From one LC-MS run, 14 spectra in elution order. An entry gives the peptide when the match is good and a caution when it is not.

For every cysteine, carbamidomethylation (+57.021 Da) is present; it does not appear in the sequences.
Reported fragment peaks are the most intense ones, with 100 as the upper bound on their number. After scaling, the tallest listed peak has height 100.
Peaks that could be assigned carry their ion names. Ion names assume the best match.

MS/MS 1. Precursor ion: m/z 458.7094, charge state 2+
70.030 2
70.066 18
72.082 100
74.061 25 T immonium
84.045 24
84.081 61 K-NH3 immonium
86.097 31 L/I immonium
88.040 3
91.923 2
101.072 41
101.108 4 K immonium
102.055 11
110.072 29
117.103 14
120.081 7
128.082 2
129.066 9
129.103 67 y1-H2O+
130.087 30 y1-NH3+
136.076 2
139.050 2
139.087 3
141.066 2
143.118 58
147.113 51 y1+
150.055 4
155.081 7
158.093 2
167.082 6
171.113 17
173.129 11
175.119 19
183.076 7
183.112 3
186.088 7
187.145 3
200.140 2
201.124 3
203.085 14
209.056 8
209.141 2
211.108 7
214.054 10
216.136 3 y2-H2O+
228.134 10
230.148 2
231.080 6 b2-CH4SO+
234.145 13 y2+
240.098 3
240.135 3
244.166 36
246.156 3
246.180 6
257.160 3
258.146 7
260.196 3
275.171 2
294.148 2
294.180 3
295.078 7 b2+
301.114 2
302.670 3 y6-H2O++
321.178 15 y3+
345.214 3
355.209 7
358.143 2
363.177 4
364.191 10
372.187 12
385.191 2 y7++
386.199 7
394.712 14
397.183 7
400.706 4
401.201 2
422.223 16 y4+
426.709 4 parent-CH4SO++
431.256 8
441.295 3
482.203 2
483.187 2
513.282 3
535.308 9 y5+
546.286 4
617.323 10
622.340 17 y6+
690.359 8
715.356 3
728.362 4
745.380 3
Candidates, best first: {"M[+15.9949]M[+15.9949]SLTSSK": "99%"}
Precursor mass error: +0.1 ppm
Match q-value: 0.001
Organism: Mus musculus

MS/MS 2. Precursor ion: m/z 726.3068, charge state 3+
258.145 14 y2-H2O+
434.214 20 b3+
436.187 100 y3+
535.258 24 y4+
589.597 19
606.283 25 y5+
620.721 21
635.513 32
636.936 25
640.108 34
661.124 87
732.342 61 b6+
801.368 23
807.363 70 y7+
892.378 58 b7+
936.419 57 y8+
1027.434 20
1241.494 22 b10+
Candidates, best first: {"YRNPSNCYGEESNAVCEK": "90%"}
Precursor mass error: +1.7 ppm
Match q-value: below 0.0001
Organism: Bos taurus

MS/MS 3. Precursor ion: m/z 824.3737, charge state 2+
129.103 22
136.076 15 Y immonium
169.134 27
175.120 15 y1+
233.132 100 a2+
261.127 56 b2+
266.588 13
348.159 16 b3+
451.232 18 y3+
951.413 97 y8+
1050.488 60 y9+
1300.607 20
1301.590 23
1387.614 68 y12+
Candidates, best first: {"M[+15.9949]ISSYVGENAEFER": "90%"}
Precursor mass error: +5.0 ppm
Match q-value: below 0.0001
Organism: Mus musculus

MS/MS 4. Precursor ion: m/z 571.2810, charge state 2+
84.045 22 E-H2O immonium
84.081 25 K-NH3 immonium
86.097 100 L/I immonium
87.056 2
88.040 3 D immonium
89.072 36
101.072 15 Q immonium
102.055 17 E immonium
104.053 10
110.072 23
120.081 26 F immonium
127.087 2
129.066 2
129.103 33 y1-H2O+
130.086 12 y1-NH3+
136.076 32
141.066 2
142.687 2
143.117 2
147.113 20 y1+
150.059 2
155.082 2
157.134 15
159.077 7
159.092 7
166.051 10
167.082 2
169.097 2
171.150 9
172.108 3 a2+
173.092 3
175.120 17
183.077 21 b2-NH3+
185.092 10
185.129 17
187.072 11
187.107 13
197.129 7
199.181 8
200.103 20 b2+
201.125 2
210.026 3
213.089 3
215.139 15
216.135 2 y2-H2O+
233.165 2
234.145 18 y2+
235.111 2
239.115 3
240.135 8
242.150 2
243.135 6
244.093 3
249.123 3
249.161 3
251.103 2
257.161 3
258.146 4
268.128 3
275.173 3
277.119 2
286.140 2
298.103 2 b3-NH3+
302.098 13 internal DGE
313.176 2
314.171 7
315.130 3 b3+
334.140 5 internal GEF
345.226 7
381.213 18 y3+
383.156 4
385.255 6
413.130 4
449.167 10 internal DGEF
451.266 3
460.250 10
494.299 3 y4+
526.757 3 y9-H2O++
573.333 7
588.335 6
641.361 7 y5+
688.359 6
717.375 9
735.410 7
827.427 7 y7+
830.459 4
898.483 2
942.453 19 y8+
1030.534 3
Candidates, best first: {"AQDGEFIFSK": "99%"}
Precursor mass error: +2.0 ppm
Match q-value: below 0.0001
Organism: Mus musculus

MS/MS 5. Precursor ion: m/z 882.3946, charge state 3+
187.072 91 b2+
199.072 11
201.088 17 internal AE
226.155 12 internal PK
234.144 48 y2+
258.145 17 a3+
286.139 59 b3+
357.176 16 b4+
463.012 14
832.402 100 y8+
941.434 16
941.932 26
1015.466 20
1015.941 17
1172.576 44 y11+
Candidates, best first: {"GEVAEMFSYEESNPKDPAAETESK": "90%"}
Precursor mass error: +5.0 ppm
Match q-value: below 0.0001
Organism: Mus musculus

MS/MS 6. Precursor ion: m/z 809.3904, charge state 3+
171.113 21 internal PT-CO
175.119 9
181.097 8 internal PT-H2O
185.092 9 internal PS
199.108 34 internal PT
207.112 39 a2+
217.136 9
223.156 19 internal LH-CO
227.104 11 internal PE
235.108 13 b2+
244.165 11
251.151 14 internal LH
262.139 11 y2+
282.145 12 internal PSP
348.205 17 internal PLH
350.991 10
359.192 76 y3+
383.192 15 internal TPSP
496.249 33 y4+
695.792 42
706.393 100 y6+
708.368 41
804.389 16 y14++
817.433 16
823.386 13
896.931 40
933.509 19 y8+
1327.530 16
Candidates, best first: {"YAPTTTPSPEDGFEVQPLHPDK": "90%"}
Precursor mass error: +2.3 ppm
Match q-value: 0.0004
Organism: Mus musculus

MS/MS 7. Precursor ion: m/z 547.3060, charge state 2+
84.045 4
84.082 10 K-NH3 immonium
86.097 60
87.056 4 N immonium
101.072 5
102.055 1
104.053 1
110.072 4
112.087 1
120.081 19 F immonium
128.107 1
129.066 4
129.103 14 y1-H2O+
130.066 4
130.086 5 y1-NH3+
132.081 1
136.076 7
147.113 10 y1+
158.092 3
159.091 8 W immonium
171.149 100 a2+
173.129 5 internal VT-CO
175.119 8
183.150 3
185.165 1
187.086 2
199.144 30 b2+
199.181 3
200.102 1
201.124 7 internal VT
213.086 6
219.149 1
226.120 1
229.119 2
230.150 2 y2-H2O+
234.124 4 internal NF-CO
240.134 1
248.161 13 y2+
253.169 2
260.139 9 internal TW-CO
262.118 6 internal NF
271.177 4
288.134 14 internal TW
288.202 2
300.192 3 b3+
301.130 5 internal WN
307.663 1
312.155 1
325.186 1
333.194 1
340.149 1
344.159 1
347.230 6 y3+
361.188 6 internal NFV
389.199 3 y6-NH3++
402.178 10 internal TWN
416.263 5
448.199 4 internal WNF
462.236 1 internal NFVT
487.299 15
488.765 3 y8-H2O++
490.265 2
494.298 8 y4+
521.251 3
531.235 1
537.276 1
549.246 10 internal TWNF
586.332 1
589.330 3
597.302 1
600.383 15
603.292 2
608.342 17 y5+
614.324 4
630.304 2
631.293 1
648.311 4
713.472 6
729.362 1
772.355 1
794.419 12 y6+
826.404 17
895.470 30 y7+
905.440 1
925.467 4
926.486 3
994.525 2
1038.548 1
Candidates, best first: {"VVTWNFVTK": "99%"}
Precursor mass error: +0.6 ppm
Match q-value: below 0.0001
Organism: Mus musculus

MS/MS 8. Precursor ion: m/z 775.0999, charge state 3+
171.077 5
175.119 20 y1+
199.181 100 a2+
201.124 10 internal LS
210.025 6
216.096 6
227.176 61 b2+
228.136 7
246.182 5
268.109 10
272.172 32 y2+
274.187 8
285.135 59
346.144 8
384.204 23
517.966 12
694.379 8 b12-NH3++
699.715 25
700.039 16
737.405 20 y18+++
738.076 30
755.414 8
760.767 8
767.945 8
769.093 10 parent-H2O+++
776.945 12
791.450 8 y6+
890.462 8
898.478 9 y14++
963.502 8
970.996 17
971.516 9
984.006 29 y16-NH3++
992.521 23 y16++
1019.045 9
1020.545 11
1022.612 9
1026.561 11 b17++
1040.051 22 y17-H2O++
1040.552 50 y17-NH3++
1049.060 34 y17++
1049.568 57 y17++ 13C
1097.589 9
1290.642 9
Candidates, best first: {"IILSTEDRYIVTQYSLRPR": "90%"}
Precursor mass error: +3.6 ppm
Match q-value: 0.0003
Organism: Mus musculus

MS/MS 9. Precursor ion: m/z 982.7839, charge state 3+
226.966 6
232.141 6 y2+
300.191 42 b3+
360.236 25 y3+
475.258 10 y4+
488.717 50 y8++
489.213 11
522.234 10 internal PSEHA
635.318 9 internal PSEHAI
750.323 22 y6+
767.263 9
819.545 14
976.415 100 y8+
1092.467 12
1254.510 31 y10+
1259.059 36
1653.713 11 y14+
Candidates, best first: {"SLVMPSEHAILDNDGLYDPECDDKGR": "90%"}
Precursor mass error: +4.3 ppm
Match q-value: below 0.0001
Organism: Mus musculus

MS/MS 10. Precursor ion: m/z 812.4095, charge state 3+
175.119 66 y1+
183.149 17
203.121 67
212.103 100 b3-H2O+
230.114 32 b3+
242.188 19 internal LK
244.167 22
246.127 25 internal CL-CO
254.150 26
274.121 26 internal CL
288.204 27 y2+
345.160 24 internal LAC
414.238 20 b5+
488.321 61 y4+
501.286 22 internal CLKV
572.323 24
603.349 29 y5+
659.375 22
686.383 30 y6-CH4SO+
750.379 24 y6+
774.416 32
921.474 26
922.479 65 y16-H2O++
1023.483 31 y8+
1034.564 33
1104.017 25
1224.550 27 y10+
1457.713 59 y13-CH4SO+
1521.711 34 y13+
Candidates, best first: {"ASALACLKVPEANSSWM[+15.9949]DTVIR": "90%"}
Precursor mass error: +3.4 ppm
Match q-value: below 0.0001
Organism: Mus musculus

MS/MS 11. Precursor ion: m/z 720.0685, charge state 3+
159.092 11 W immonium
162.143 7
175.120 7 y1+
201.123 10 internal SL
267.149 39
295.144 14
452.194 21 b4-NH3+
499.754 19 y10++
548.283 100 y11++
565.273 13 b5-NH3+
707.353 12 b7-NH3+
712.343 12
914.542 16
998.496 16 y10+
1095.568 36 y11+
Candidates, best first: {"QPWGLAALLLPPGSGHTSLSR": "60%"}

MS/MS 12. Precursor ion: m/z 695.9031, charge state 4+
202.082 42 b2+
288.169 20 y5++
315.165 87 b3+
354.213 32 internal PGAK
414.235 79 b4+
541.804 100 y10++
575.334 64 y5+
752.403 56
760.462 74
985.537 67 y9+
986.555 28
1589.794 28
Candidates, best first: {"SNLVISDPIPGAKPLPVPPELAPFVGR": "60%"}

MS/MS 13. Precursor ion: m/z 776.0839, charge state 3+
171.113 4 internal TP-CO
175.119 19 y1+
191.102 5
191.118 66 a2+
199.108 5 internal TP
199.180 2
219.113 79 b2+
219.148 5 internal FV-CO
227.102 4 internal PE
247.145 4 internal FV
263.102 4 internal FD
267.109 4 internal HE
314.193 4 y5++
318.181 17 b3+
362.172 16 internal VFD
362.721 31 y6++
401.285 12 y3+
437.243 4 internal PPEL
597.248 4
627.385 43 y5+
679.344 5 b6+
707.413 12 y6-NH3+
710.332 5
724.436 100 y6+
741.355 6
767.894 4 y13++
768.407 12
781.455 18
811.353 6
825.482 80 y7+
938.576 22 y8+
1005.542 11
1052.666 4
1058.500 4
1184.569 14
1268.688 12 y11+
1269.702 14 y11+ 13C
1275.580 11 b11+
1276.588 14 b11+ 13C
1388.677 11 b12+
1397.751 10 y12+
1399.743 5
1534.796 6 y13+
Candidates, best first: {"AFVFDVLHEGCLITPPELLR": "99%"}
Precursor mass error: +4.6 ppm
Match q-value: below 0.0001
Organism: Mus musculus

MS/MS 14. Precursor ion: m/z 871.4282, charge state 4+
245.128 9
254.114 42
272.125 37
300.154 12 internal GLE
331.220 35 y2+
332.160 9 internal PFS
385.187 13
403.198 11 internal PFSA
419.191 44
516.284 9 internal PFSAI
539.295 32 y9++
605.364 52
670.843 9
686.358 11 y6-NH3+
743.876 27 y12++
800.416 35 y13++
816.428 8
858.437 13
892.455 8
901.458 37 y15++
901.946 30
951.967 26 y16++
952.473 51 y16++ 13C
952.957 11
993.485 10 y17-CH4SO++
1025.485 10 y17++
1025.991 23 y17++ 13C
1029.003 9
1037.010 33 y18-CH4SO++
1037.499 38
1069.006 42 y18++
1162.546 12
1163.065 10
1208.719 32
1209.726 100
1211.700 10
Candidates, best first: {"MTPFSAIGLELWSM[+15.9949]TSDIFFDNFIISGDRR": "90%"}
Precursor mass error: +4.3 ppm
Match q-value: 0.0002
Organism: Mus musculus

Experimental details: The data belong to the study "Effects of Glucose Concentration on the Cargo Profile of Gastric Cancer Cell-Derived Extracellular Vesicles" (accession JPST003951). The origin of the sample is Mus musculus. Recorded for this sample: strain: GAN-KP gastric cancer cells; material: extracellular vesicles from conditioned medium. Digestion of the proteins employed trypsin. For these measurements the instrument was Q Exactive.